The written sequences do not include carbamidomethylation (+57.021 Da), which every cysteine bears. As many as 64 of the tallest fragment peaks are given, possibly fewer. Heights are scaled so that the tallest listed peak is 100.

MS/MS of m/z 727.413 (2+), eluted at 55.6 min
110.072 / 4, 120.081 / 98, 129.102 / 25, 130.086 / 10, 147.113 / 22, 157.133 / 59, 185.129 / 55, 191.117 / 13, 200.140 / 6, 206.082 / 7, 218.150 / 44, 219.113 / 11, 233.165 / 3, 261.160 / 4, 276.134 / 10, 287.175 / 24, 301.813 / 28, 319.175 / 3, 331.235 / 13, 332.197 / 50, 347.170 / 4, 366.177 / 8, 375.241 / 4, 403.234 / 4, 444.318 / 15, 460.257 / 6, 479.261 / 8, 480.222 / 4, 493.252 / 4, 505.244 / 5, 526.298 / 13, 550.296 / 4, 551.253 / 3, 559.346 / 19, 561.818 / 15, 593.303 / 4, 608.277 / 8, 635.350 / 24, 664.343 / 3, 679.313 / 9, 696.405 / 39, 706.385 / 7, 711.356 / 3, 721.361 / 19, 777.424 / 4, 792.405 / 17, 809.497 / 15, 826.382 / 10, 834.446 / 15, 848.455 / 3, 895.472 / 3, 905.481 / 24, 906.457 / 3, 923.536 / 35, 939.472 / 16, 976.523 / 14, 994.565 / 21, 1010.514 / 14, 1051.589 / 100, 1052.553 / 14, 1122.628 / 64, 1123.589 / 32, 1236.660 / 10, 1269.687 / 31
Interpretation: ALFAGANIHDIIAK (secure)
Chemical formula: C67H108N18O18
Matched intensity: 78%
Backbone bonds with an ion: 12 of 13
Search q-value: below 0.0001
Taxon: Sordaria macrospora
Measured neutral mass: 1452.811 Da
Specificity: one end was not made by the enzyme
Order taken from the database: A1-L2
Explained peaks:
immonium H	110.072
immonium F	120.081
y1-H2O	129.102
y1-NH3	130.086
y1	147.113
a2	157.133
b2	185.129
FA-CO internal	191.117
y2-H2O	200.140
y2	218.150
FA internal	219.113
LF-CO internal	233.165
LF internal	261.160
FAG internal	276.134
y3	331.235
b3	332.197
FAGA internal	347.170
IHD internal	366.177
a4	375.241
b4	403.234
y4	444.318
b5	460.257
IHDI internal	479.261
NIHD internal	480.222
y10++	526.298
y5	559.346
y11++	561.818
y12++	635.350
y6	696.405
y7	809.497
b9	895.472
y8	923.536
y9	994.565
b10	1010.514
y10	1051.589
y11	1122.628
b11	1123.589
y12	1269.687

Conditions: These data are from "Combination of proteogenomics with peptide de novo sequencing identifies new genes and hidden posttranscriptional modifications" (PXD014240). The origin of the sample is Sordaria macrospora. Recorded for this sample: strain: R19027 (wild type); genotype: wild type; genome: PRJNA391581; material: mycelium; time: 7 days; medium: BMM liquid medium; method: trypsin digestion, pH 8. Enzyme: trypsin.